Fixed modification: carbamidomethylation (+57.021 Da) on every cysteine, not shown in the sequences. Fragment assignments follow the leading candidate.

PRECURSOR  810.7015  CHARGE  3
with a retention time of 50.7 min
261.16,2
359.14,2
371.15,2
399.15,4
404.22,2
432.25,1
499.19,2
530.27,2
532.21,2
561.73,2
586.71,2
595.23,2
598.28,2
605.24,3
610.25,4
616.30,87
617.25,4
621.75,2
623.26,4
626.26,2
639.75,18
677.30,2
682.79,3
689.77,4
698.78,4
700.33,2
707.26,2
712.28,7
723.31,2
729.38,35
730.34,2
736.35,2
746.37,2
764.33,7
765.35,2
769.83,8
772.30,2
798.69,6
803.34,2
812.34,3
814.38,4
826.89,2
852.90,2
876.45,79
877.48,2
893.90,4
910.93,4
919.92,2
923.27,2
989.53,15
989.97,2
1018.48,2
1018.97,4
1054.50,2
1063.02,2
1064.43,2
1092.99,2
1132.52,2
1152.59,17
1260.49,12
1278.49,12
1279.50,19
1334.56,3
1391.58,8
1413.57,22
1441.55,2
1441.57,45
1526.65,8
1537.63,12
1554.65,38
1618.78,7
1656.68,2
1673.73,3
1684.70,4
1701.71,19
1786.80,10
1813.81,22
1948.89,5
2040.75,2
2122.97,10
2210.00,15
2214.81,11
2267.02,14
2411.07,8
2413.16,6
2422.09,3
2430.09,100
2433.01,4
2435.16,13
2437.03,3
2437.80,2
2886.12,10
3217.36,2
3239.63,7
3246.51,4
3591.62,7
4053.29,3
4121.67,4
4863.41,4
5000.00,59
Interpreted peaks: 261.16 int LF; 399.15 int PDGE; 404.22 y4; 532.21 b10^2; 595.23 b12-H2O^2; 598.28 y6-H2O; 610.25 b6; 616.30 y6; 639.75 b13^2; 712.28 b14-H2O^2; 729.38 y7; 876.45 y8; 910.93 y17^2; 989.53 y9; 1152.59 y10; 1260.49 b13-H2O; 1278.49 b13; 1279.50 b13+i; 1413.57 a14; 1441.57 b14; 1526.65 a15; 1537.63 b15-NH3; 1554.65 b15; 1618.78 y15; 1673.73 a16; 1684.70 b16-NH3; 1701.71 b16; 1948.89 y18; 2122.97 y20; 2210.00 y21; 2267.02 y22; 2430.09 precursor
Best candidate: YGSSSQSDHNSGAYLFLPDGEAK (moderate); else YGSSSQSDHNSGAYLFIPDGEAK (very low)

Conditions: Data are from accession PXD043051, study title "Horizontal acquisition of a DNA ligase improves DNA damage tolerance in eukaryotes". Species of origin: Adineta vaga. The digestion used trypsin. MS instrument: timsTOF Pro.